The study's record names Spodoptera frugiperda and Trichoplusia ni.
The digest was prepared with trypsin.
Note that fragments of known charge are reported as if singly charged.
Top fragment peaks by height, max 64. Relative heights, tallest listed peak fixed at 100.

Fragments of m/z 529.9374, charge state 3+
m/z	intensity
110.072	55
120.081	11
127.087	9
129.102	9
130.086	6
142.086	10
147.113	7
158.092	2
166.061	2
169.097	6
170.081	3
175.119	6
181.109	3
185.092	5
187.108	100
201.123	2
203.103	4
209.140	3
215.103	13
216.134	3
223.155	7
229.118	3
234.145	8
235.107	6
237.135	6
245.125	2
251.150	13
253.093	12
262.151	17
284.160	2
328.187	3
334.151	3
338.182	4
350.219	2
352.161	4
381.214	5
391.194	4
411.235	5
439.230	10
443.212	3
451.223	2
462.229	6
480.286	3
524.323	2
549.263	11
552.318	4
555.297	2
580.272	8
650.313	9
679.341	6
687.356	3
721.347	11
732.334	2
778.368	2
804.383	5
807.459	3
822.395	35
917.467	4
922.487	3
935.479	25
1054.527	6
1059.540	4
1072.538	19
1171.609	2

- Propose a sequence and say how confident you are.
  DVTTVHLTATSAESR
Match probability: 99%

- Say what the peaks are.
  175.12 y1 | 262.15 y2 | 391.19 y3 | 462.23 y4 | 549.26 y5 | 650.31 y6 | 721.35 y7 | 822.40 y8 | 935.48 y9 | 1072.54 y10 | 1171.61 y11 | 687.36 y13^2+ | 215.10 b2 | 158.09 y1-17 | 245.13 y2-17 | 804.38 y8-18 | 917.47 y9-18 | 1054.53 y10-18 | 187.11 a2 | 185.09 int TT-18 | 201.12 int VT | 203.10 int TT | 209.14 int VH-28 | 223.16 int HL-28 | 237.14 int VH | 251.15 int HL | 338.18 int TVH | 350.22 int VHL | 439.23 int TTVH | 110.07 imm. H

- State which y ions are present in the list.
  y1, y2, y3, y4, y5, y6, y7, y8, y9, y10, y11 and y13.

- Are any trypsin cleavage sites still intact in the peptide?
  Count: 0.

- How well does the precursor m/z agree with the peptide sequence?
  The mass error is +0.2 ppm, as the calculated m/z is 529.9373.

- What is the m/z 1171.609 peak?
  The signal at m/z 1171.609 is annotated y11: the last 11 residues (VHLTATSAESR), charge 1+.